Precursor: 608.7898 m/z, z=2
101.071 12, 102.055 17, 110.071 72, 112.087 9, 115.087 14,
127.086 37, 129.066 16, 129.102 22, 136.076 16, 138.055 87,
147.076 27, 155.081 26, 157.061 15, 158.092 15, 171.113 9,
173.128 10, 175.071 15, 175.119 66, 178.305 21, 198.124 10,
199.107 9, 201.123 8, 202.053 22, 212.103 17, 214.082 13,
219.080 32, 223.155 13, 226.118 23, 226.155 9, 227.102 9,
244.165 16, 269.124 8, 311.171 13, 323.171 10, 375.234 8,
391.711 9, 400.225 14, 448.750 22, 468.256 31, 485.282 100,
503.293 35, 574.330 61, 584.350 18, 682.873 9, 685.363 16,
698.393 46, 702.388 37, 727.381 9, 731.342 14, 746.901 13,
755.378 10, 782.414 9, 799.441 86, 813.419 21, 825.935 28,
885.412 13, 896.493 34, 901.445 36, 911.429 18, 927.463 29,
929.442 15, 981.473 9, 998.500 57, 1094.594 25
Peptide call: AM[Oxidation]ANDNVPNVR
Assignment confidence: secure
Formula: C48H81N17O18S
Calculated mass: 1215.5666 Da
Precursor mass error: -1.3 ppm
Source protein: Protein phosphatase PP2A regulatory subunit A (O3P69_008231, A0AAW0T180)
Location: 538-548
Order taken from the database: A1-M2, P8-V10
What each peak is: 175.119 = y1; 485.282 = y4; 584.350 = y5; 698.393 = y6; 813.419 = y7; 927.463 = y8; 998.500 = y9; 219.080 = b2; 158.092 = y1-17; 468.256 = y4-17; 981.473 = y9-17; 155.081 = b2-64; 226.118 = b3-64; 311.171 = int(NVP); 112.087 = R-17 immonium

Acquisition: The sample originates from Scylla paramamosain. The digest was prepared with trypsin. Run on Orbitrap Fusion Lumos, fragmented with HCD.